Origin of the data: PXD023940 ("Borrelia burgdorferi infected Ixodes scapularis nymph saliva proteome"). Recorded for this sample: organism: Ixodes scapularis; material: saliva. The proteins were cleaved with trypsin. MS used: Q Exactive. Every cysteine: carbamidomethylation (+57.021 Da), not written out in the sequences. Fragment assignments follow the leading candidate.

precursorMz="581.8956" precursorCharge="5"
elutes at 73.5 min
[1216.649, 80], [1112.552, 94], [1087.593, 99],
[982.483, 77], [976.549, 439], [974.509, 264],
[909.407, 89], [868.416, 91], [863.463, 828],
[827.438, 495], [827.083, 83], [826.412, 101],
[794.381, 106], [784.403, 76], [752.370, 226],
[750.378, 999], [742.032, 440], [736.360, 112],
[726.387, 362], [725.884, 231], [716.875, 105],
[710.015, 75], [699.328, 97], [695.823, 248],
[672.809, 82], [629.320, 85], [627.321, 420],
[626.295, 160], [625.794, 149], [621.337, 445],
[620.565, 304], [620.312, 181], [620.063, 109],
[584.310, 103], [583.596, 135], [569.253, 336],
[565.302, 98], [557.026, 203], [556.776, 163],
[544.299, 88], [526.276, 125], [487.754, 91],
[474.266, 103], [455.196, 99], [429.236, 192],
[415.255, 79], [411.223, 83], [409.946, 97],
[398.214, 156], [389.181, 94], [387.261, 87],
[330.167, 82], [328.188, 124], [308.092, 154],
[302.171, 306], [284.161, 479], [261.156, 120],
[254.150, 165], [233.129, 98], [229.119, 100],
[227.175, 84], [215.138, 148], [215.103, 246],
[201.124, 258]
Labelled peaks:
* 261.16 = y2 +NK
* 398.21 = y3 +H
* 526.28 = y4 +Q
* 627.32 = y5 +T
* 726.39 = y6 +V
* 827.44 = y7 +T
* 974.51 = y8 +F
* 487.75 = y8^2
* 1087.59 = y9 +L
* 544.30 = y9^2
* 1216.65 = y10 +E
* 784.40 = y13^2 +HDV
* 982.48 = y17^2
* 1112.55 = y19^2 +PY
* 742.03 = y19^3
* 826.41 = y22^3 +PGV
* 215.10 = b2 +VD
* 328.19 = b3 +L
* 429.24 = b4 +T
* 411.22 = b4-H2O
* 565.30 = b6-H2O
* 254.15 = internal PGV
* 284.16 = internal TVT-H2O
* 302.17 = internal TVT
* 330.17 = internal DLT
What it could be:
  VDLTPGVPYSHTAHDVELFTVTQHNK [confident]
PTMs: none; Formula: C130H197N35O41; Theoretical neutral mass: 2904.4406 Da; Mass error: +0.3 ppm; Bond coverage: 15 of 25; Protein: Putative vitellogenin-2 (A0A4D5RGL4); Residues the ladder does not order: V1-D2, P5-V7, P8-Y9, S10-A13, H14-V16, N25-K26